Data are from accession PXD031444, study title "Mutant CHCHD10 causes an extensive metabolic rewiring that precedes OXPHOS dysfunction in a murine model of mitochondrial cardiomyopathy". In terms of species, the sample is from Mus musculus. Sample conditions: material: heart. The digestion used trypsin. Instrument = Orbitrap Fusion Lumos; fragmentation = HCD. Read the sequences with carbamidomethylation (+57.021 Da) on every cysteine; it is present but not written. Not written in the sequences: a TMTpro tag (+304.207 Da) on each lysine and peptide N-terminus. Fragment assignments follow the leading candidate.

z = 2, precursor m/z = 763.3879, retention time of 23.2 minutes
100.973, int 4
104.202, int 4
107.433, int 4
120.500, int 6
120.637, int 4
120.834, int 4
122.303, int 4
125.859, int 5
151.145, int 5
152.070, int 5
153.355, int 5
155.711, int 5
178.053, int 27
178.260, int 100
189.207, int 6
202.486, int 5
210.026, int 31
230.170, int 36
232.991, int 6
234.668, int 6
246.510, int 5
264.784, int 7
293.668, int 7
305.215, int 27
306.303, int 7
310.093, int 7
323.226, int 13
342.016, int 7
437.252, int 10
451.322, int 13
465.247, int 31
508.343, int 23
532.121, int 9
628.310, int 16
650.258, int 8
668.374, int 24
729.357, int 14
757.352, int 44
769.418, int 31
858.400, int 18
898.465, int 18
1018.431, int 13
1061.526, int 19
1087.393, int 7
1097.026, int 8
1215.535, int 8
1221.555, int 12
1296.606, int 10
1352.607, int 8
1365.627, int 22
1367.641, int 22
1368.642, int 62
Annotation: 451.32 is y1+ +K; 508.34 is y2+ +G; 668.37 is y3+ +C; 769.42 is y4+ +T; 898.47 is y5+ +E; 1061.53 is y6+ +Y; 465.25 is b1+ +C; 628.31 is b2+ +Y; 757.35 is b3+ +E; 858.40 is b4+ +T; 1018.43 is b5+ +C; 437.25 is a1+; 729.36 is a3+; 305.22 is tag ion
Interpretation: CYETCGK
Confidence: 99%
Theoretical neutral mass: 1524.7562 Da | Cleavages seen: 6 of 6 | Stretches of unproven order: none